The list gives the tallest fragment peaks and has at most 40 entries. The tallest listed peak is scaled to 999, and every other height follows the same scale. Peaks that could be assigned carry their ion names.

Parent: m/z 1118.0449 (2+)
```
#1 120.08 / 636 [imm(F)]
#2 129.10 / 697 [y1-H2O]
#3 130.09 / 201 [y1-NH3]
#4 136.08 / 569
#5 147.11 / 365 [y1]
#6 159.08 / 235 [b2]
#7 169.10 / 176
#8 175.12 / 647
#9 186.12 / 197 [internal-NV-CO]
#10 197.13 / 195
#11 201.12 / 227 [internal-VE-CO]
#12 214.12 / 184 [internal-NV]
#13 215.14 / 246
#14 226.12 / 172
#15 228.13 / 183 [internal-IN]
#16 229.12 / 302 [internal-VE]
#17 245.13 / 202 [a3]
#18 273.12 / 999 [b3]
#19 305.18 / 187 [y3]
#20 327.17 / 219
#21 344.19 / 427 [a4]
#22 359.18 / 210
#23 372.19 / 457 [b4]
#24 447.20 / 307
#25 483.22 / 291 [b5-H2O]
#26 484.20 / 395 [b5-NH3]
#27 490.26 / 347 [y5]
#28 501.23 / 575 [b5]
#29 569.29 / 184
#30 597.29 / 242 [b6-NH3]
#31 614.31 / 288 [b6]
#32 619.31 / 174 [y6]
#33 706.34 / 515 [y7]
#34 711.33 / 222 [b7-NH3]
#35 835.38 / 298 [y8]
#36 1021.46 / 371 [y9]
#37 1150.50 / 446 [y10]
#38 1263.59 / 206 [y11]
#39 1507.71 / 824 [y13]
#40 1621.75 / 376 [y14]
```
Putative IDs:
1. TGNVEINPFIEWESEGQASK (fairly confident, 90%)
Mods: none
Elemental formula: C98H147N25O35
Precursor mass error: +11.7 ppm
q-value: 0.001
Stretches of unproven order: T1-G2, P8-F9, G16-Q17, A18-S19

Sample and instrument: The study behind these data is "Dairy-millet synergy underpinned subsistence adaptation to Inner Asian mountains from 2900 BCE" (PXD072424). Recorded for this sample: organism: Homo sapiens; material: dental calculus; extract: EDTA demineralization, FASP tryptic digest. Digestion enzyme: trypsin. MS instrument: Q Exactive HF.